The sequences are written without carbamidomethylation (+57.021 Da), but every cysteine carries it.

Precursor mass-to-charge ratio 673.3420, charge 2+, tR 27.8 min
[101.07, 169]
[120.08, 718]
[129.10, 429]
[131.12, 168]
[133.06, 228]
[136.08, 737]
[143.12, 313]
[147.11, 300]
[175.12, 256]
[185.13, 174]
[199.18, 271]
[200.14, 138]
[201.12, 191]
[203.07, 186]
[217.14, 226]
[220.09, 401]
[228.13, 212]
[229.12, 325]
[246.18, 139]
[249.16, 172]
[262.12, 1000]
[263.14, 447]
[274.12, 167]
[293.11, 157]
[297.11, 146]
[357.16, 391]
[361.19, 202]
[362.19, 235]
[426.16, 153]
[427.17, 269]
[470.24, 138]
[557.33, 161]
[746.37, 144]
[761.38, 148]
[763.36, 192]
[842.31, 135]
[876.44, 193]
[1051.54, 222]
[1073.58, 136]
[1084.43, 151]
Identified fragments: 175.12 = y1; 357.16 = b3; 470.24 = b4; 763.36 = y7; 876.44 = y8
Peptide candidates:
1) CPVLIVTGDTDR | 90%
Mods: only the fixed ones; Chemical formula: C56H96N16O20S; Calculated mass: 1344.6708 Da; Share of listed intensity explained: 11%; Bonds covered: 4 of 11; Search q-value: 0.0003; Measured neutral mass: 1344.669 Da; Residues whose order the peaks leave open: C1-V3, V6-D11

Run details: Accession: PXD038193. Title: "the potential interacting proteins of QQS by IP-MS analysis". Sample source (organism): Arabidopsis thaliana. Sample details: material: anthers; time: flower stage 12-15; genotype: wild type; extract: anti-FLAG immunoprecipitation. The protease used was trypsin. Spectra were acquired by HCD fragmentation; the instrument was LTQ.